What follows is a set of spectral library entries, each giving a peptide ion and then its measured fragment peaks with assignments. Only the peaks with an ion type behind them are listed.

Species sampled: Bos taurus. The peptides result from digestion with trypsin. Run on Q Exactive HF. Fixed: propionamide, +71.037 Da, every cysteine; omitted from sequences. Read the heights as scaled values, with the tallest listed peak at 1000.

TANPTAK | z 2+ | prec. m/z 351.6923
70.066 -- 226 P immonium
74.061 -- 637 a1+
84.081 -- 480 K-NH3 immonium
87.056 -- 252 N immonium
101.108 -- 37 K immonium
129.102 -- 326 y1-H2O+
130.087 -- 97 y1-NH3+
145.097 -- 1000 a2+
147.113 -- 222 y1+
155.081 -- 52 b2-H2O+
158.092 -- 44 internal AN-CO
171.113 -- 40 internal PT-CO
173.092 -- 451 b2+
186.087 -- 50 internal AN
199.108 -- 35 internal PT
212.103 -- 78 internal NP
218.150 -- 91 y2+
252.134 -- 45 internal PTA-H2O
270.146 -- 62 internal PTA
287.137 -- 29 b3+
301.187 -- 34 y3-H2O+
319.198 -- 90 y3+
366.177 -- 43 b4-H2O+
398.241 -- 82 y4-H2O+
416.249 -- 370 y4+
512.284 -- 57 y5-H2O+
513.269 -- 72 y5-NH3+
530.293 -- 291 y5+
601.329 -- 136 y6+
How sure: 0.99

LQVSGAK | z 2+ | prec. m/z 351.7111
72.081 -- 31 V immonium
84.081 -- 32 K-NH3 immonium
86.097 -- 1000 L/I immonium
129.102 -- 75 y1-H2O+
130.086 -- 27 y1-NH3+
147.113 -- 104 y1+
200.140 -- 17 y2-H2O+
214.154 -- 16 a2+
216.098 -- 11 internal SGA
218.150 -- 41 y2+
225.123 -- 96 b2-NH3+
242.150 -- 169 b2+
244.129 -- 21 internal VSG
275.172 -- 72 y3+
286.163 -- 43 y6-H2O++
315.166 -- 28 internal QVS
343.200 -- 18 precursor-NH3++
362.203 -- 173 y4+
443.262 -- 16 y5-H2O+
461.271 -- 384 y5+
571.320 -- 32 y6-H2O+
572.304 -- 166 y6-NH3+
589.328 -- 107 y6+
How sure: 0.99

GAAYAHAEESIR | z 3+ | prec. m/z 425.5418
101.071 -- 1000 a2+
102.055 -- 226 E immonium
110.071 -- 672 H immonium
129.066 -- 700 b2+
136.076 -- 831 Y immonium
175.119 -- 286 y1+
200.103 -- 109 b3+
375.233 -- 127 y3+
421.210 -- 767 y7++
443.204 -- 102 internal AYAH
456.730 -- 211 y8++
504.274 -- 174 y4+
538.258 -- 185 y9++
573.777 -- 530 y10++
633.318 -- 223 y5+
704.356 -- 636 y6+
841.412 -- 236 y7+
912.448 -- 139 y8+
How sure: 0.99